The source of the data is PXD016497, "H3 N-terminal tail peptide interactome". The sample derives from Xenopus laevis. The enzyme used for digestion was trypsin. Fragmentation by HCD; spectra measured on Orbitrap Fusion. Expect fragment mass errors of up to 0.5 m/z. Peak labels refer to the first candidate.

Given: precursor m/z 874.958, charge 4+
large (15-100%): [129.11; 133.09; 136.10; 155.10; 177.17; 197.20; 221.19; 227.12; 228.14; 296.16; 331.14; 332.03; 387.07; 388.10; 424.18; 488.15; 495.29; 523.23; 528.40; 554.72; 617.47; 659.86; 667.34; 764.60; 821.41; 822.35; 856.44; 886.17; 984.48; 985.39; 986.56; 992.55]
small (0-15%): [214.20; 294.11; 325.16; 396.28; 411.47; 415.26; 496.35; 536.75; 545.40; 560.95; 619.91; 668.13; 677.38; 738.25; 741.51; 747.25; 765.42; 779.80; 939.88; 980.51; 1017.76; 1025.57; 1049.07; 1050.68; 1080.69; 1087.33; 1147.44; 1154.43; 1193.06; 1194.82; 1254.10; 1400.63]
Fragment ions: 294.11 is y2 +FK | 617.47 is y5 +PII | 821.41 is y7 +GF | 411.47 is y7^2 | 984.48 is y8 +Y | 1154.43 is y20^2 | 325.16 is b4 | 424.18 is b5 +V | 523.23 is b6 +V | 677.38 is b8 +PG | 980.51 is b11 +TDS | 747.25 is b16^2 | 495.29 is a6 | 129.11 is b2 or y1-18 | 136.10 is imm Y | 822.35 is y7 isotope | 985.39 is y8 isotope
Hits:
* AGVPVVPGTDSPISCLTEAKEFSNIYGFPIIFK - strong, 90%
PTMs: none
Molecular formula: C163H250N36O47S
From protein: Pyruvate carboxylase (LOC108715122, A0A1L8GCZ4)
Protein's organism: Xenopus laevis
Residues the ladder does not order: A1-P4, P7-G8, T9-S11, P12-I13, S14-L16, T17-I25, G27-F28, P29-I31, F32-K33